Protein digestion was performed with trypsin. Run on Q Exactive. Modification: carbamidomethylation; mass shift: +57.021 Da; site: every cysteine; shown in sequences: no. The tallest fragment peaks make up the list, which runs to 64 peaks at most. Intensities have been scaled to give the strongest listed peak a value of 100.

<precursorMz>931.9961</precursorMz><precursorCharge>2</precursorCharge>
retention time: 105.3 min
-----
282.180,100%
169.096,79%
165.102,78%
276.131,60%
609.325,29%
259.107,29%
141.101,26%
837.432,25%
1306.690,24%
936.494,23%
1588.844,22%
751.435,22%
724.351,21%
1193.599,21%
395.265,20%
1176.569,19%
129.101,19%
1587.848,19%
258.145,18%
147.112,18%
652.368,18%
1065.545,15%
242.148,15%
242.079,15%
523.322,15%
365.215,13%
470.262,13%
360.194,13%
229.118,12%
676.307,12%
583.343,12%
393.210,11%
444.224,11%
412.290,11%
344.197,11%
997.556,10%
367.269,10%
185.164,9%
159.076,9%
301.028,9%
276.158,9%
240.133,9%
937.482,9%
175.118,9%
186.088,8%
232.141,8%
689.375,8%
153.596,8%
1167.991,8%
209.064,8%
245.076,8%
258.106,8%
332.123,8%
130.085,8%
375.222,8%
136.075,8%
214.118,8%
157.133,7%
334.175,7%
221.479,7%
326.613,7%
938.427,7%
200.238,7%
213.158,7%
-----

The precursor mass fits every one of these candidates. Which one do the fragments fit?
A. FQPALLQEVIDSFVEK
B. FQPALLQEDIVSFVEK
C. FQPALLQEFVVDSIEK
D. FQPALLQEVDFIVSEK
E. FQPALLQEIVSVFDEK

It's A: FQPALLQEVIDSFVEK.

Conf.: confident, 99%
Ion assignments:
mz,ion
129.10,y1-H2O
130.09,y1-NH3
147.11,y1
258.15,y2-H2O
259.11,b2-NH3
276.13,b2
276.16,y2
282.18,internal-PAL
334.18,internal-SFV
375.22,y3
395.27,internal-PALL
444.22,b4
470.26,internal-LQEV
523.32,internal-PALLQ
609.33,y5
652.37,internal-PALLQE
724.35,y6
837.43,y7
936.49,y8
1065.55,y9
1176.57,y10-NH3
1193.60,y10
1306.69,y11
1587.85,b14
1588.84,b14 M+1